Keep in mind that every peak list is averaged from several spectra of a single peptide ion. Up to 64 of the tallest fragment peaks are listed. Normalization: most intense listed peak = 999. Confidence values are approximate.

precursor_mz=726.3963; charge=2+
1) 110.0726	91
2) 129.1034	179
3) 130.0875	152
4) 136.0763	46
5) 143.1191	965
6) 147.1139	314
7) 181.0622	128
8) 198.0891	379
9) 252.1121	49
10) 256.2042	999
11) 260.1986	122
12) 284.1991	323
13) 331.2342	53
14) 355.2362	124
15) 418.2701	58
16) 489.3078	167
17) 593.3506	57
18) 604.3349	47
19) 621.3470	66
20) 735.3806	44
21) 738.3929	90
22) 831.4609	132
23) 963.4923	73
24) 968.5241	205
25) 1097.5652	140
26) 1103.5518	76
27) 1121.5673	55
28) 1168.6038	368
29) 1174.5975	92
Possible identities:
* [+57.0215]-LLAEHNLDASAIK (99%)
Modifications: carbamidomethylation on the N-terminus | Formula: C63H106N18O21 | Monoisotopic mass: 1450.7780 Da | Explained intensity: 86% | Protein match: Dihydrolipoyllysine-residue succinyltransferase component of 2-oxoglutarate dehydrogenase complex (sucB, P0AFG6) | Protein positions: 121-133
Peaks accounted for: 147.1139 is y(1); 260.1986 is y(2); 331.2342 is y(3); 418.2701 is y(4); 489.3078 is y(5); 604.3349 is y(6); 831.4609 is y(8); 968.5241 is y(9); 1097.5652 is y(10); 1168.6038 is y(11); 284.1991 is b(2); 355.2362 is b(3); 735.3806 is b(6); 963.4923 is b(8); 1121.5673 is b(10); 129.1034 is y(1)-H2O; 130.0875 is y(1)-NH3; 1103.5518 is b(10)-H2O; 1174.5975 is b(11)-H2O; 143.1191 is a(1); 256.2042 is a(2); 252.1121 is internal HN; 110.0726 is H immonium

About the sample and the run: The analysed material came from Escherichia coli. The peptide ions were fragmented by HCD.